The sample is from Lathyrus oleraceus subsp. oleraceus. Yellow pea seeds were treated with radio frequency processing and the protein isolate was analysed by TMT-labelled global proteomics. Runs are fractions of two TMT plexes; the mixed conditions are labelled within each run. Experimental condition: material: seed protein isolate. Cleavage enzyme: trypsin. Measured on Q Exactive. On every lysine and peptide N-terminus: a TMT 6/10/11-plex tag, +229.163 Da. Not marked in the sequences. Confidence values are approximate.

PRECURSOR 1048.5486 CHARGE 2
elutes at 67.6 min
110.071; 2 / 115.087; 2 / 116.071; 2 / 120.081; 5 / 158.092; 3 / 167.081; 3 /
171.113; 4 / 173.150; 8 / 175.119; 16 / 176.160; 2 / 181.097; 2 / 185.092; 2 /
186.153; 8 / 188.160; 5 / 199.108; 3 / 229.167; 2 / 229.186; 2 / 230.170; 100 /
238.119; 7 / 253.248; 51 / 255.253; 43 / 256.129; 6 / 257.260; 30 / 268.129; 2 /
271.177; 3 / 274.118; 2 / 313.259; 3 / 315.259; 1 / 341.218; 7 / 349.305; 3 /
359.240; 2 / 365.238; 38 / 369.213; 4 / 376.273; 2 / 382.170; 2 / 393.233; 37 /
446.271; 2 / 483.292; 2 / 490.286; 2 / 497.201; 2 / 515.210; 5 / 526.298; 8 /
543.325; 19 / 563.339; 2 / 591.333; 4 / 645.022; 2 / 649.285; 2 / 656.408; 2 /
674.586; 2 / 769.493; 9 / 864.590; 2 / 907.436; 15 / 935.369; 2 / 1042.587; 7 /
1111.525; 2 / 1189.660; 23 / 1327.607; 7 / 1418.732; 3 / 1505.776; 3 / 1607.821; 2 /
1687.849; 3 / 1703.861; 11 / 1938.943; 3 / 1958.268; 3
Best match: YPTSNDFGSEIIPSAIR (prob. 99%)
Elemental formula: C91[13C]4H147N22[15N]O30; Calculated mass: 2095.0789 Da; Explained intensity: 61%; Backbone bonds with an ion: 13 of 16; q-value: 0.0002; Observed mass: 2095.083 Da; Order taken from the database: N5-D6, S9-E10, A15-I16
Peaks accounted for:
110.071; 2 = ? / 115.087; 2 = ? / 116.071; 2 = ? / 120.081; 5 = immonium F / 158.092; 3 = y1-NH3+ / 167.081; 3 = ? /
171.113; 4 = ? / 173.150; 8 = ? / 175.119; 16 = y1+ / 176.160; 2 = ? / 181.097; 2 = ? / 185.092; 2 = ? /
186.153; 8 = ? / 188.160; 5 = ? / 199.108; 3 = ? / 229.167; 2 = ? / 229.186; 2 = ? / 230.170; 100 = whole tag /
238.119; 7 = int(PSA-H2O) / 253.248; 51 = ? / 255.253; 43 = ? / 256.129; 6 = int(PSA) / 257.260; 30 = ? / 268.129; 2 = ? /
271.177; 3 = y2-NH3+ / 274.118; 2 = ? / 313.259; 3 = ? / 315.259; 1 = ? / 341.218; 7 = ? / 349.305; 3 = ? /
359.240; 2 = y3+ / 365.238; 38 = a1+ / 369.213; 4 = int(IPSA) / 376.273; 2 = ? / 382.170; 2 = ? / 393.233; 37 = b1+ /
446.271; 2 = y4+ / 483.292; 2 = ? / 490.286; 2 = b2+ / 497.201; 2 = ? / 515.210; 5 = int(PTSND) / 526.298; 8 = y5-NH3+ /
543.325; 19 = y5+ / 563.339; 2 = a3+ / 591.333; 4 = b3+ / 645.022; 2 = ? / 649.285; 2 = ? / 656.408; 2 = y6+ /
674.586; 2 = ? / 769.493; 9 = y7+ / 864.590; 2 = ? / 907.436; 15 = b6+ / 935.369; 2 = ? / 1042.587; 7 = y10+ /
1111.525; 2 = b8+ / 1189.660; 23 = y11+ / 1327.607; 7 = b10+ / 1418.732; 3 = y13+ / 1505.776; 3 = ? / 1607.821; 2 = ? /
1687.849; 3 = ? / 1703.861; 11 = y16+ / 1938.943; 3 = ? / 1958.268; 3 = ?